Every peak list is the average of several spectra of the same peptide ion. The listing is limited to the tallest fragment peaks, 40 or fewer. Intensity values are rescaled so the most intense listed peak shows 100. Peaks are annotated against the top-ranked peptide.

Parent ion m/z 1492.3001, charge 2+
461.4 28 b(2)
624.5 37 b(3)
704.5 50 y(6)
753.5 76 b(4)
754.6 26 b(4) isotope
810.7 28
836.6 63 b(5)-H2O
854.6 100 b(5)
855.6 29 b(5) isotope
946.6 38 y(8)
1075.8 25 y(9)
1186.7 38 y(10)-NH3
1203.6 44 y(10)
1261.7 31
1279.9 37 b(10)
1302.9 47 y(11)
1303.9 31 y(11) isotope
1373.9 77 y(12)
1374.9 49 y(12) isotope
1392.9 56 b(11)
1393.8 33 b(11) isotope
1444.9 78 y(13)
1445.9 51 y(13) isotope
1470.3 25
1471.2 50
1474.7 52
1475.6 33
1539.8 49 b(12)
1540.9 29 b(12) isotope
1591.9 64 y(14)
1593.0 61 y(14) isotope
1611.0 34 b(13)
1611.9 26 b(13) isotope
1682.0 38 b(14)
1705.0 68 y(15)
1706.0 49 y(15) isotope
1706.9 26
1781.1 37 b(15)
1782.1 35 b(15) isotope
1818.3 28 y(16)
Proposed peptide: (+304.21)-GVYETPGGTILFAAVQELESLTLDR (confidence 99%)
Modified residues: an iTRAQ 8-plex tag on the N-terminus
Chemical formula: C127[13C]7H215N32[15N]O43
Explained intensity: 86%
Protein: Argininosuccinate synthase, chloroplastic (At4g24830, Q9SZX3)
Protein positions: 365-389
Species: Arabidopsis thaliana

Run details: Sample: Arabidopsis thaliana. The fragmentation method was CID. Fragment m/z values are accurate only to about 0.5.